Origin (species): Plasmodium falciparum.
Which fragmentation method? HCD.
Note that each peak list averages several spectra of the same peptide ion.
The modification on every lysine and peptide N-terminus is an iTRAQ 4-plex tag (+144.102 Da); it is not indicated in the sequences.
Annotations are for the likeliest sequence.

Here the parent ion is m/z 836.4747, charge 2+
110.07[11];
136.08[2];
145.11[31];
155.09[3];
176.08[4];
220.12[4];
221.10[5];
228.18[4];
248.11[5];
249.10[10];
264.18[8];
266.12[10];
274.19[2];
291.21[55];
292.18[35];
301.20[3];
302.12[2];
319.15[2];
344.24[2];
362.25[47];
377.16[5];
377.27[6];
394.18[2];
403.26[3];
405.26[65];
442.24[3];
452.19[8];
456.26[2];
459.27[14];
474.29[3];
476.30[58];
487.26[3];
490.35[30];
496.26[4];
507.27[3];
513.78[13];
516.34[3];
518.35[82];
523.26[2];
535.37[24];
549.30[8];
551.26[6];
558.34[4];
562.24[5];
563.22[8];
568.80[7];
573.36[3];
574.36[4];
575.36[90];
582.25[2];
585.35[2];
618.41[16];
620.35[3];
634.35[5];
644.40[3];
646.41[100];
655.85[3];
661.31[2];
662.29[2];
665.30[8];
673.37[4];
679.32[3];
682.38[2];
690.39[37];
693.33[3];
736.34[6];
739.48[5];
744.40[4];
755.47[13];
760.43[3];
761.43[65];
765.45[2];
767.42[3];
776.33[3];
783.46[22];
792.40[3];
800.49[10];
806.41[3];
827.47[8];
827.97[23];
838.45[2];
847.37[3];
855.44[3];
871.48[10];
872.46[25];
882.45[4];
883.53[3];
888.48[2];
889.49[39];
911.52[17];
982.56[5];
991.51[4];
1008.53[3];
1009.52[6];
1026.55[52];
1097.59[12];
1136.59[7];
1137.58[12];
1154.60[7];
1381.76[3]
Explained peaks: {"110.07": "immonium H", "145.11": "intact tag", "264.18": "a1", "266.12": "int. QH", "274.19": "y1-NH3", "291.21": "y1", "292.18": "b1", "344.24": "y2-H2O", "362.25": "y2", "377.27": "a2", "394.18": "int. QHQ", "405.26": "b2", "452.19": "int. HQAD", "456.26": "b6 2+", "459.27": "y3-NH3", "476.30": "y3", "490.35": "a3", "507.27": "int. LQHQ", "513.78": "y8 2+", "518.35": "b3", "549.30": "b8 2+", "558.34": "y4-NH3", "568.80": "y9-H2O 2+", "575.36": "y4", "618.41": "a4", "634.35": "y10 2+", "646.41": "b4", "655.85": "b10 2+", "673.37": "y5-NH3", "690.39": "y5", "744.40": "y6-NH3", "755.47": "a5", "761.43": "y6", "765.45": "b5-H2O", "783.46": "b5", "827.47": "p-H2O 2+", "827.97": "p-NH3 2+", "871.48": "y7-H2O", "872.46": "y7-NH3", "883.53": "a6", "889.49": "y7", "911.52": "b6", "982.56": "b7", "1008.53": "y8-H2O", "1009.52": "y8-NH3", "1026.55": "y8", "1097.59": "b8", "1136.59": "y9-H2O", "1137.58": "y9-NH3", "1154.60": "y9"}
Proposed peptide: FLLQHQADVNAK [0.99]
Mods: only the fixed ones; Chemical formula: C70[13C]6H122N20[15N]2O20; Theoretical neutral mass: 1670.9348 Da; Bond coverage: 11 of 11; Residues whose order the peaks leave open: none